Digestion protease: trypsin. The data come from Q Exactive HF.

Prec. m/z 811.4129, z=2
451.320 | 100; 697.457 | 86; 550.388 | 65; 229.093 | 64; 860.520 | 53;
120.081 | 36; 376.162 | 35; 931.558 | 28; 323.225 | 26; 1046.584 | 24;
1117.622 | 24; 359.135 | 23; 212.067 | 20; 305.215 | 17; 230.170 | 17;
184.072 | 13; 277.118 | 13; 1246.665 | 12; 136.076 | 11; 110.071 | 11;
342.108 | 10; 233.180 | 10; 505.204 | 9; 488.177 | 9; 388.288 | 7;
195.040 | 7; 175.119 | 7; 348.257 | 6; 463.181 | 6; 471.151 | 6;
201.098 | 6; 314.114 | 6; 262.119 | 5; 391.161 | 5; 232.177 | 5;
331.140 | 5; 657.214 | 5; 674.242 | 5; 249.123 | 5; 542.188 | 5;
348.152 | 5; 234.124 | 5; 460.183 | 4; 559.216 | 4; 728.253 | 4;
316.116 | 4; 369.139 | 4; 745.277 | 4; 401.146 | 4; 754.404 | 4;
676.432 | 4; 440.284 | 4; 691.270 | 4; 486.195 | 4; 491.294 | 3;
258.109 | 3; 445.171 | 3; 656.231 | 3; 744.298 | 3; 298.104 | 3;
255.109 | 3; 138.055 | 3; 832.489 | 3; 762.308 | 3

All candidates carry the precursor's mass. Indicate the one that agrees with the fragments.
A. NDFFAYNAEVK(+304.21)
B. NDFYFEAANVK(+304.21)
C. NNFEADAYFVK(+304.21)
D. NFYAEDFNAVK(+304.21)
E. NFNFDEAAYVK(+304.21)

(C)
Ion types: b and y; matched: 3 for A, 3 for B, 13 for C, 4 for D and 6 for E.

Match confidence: 99%
Ions assigned: 451.32 (y1+ +K(+304.21)) | 550.39 (y2+ +V) | 697.46 (y3+ +F) | 860.52 (y4+ +Y) | 931.56 (y5+ +A) | 1046.58 (y6+ +D) | 1117.62 (y7+ +A) | 1246.67 (y8+ +E) | 229.09 (b2+ +NN) | 376.16 (b3+ +F) | 505.20 (b4+ +E) | 691.27 (b6+ +AD) | 762.31 (b7+ +A) | 212.07 (b2-NH3+) | 359.14 (b3-NH3+) | 488.18 (b4-NH3+) | 559.22 (b5-NH3+) | 674.24 (b6-NH3+) | 744.30 (b7-H2O+) | 745.28 (b7-NH3+) | 201.10 (a2+) | 234.12 (internal NF-CO) | 249.12 (internal FE-CO) | 258.11 (internal ADA) | 262.12 (internal NF) | 277.12 (internal FE) | 298.10 (internal EAD-H2O) | 316.12 (internal EAD) | 391.16 (internal NFE) | 463.18 (internal FEAD) | 120.08 (immonium F) | 136.08 (immonium Y) | 305.22 (intact tag)